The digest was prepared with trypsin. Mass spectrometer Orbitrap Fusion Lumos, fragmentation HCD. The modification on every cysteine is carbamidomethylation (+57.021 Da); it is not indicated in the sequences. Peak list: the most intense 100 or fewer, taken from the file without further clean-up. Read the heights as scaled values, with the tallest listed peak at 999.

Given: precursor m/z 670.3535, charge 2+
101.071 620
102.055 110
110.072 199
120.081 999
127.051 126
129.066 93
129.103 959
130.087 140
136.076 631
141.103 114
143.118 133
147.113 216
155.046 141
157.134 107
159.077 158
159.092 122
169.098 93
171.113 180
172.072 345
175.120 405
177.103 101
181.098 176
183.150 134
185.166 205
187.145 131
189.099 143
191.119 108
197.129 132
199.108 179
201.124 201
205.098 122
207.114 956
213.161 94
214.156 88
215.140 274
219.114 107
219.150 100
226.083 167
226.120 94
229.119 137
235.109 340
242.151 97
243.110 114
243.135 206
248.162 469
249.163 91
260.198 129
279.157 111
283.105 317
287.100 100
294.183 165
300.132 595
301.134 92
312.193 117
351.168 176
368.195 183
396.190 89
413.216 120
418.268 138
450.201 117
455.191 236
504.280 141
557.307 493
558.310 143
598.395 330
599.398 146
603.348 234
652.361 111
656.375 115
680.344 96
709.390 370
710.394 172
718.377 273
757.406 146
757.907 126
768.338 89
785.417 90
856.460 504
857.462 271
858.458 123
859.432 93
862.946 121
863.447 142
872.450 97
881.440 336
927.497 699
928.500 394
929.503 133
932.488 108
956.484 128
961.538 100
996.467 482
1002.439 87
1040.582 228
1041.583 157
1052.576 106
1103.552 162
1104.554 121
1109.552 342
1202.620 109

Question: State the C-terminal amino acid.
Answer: T = threonine.

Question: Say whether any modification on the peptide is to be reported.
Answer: No, none.

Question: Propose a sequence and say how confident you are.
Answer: GNQLAFGSFGIKT
Match confidence: very strong

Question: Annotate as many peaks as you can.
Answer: immonium F at 120.081; y9 at 927.497; immonium Q at 101.071; b3 at 300.132; y8 at 856.460; y2 at 248.162; y9 M+1 at 928.500; y7 at 709.390; b2 at 172.072; b3-NH3 at 283.105; y8 M+1 at 857.462; y10 at 1040.582; y7 M+1 at 710.394; y10 M+1 at 1041.583; b2-NH3 at 155.046; y4 at 418.268; y9 M+2 at 929.503; y8 M+2 at 858.458; b4 at 413.216; y1-H2O at 102.055; b3 M+1 at 301.134; y2 M+1 at 249.163; b4-NH3 at 396.190

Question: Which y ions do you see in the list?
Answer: y2, y4, y7, y8, y9 and y10.